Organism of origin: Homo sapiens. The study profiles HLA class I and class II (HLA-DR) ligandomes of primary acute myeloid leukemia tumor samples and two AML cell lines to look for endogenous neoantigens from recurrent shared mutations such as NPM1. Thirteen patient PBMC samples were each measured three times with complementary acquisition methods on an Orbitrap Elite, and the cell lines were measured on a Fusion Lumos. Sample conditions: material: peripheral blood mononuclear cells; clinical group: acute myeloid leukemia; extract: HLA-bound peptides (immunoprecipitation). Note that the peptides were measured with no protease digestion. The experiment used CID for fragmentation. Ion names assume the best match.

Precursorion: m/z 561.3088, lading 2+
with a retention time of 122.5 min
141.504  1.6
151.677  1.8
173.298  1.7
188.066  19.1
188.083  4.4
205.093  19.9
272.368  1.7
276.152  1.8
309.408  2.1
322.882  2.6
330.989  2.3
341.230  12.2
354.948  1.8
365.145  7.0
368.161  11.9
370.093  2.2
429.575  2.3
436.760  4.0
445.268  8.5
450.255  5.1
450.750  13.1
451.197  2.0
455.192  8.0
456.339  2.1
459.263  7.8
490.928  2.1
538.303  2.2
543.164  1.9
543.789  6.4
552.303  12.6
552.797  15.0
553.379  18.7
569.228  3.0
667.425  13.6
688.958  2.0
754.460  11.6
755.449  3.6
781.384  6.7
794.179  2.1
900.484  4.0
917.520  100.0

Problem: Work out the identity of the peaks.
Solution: {"y1 +W": 205.093, "y2 +Y": 368.161, "y3 +S": 455.192, "y4 +N": 569.228, "y6 +VL": 781.384, "b3 +ALR": 341.230, "b5 +VL": 553.379, "b6 +N": 667.425, "b7 +S": 754.460, "b8 +Y": 917.520, "b8^2": 459.263, "b8-17": 900.484, "b8-18^2": 450.255, "b8-17^2": 450.750, "precursor-18^2": 552.303, "precursor-17^2": 552.797, "int. NSY": 365.145}

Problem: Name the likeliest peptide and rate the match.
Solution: ALRVLNSYW, 0.99

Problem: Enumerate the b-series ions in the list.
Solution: b3, b5, b6, b7 and b8.

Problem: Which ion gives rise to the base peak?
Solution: Ion b8 is the peak at m/z 917.520: the first 8 residues (ALRVLNSY), charge 1+.

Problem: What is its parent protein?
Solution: Large ribosomal subunit protein eL15 (RPL15, P61313), residues 112 to 120.

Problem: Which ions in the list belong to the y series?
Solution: y1, y2, y3, y4 and y6.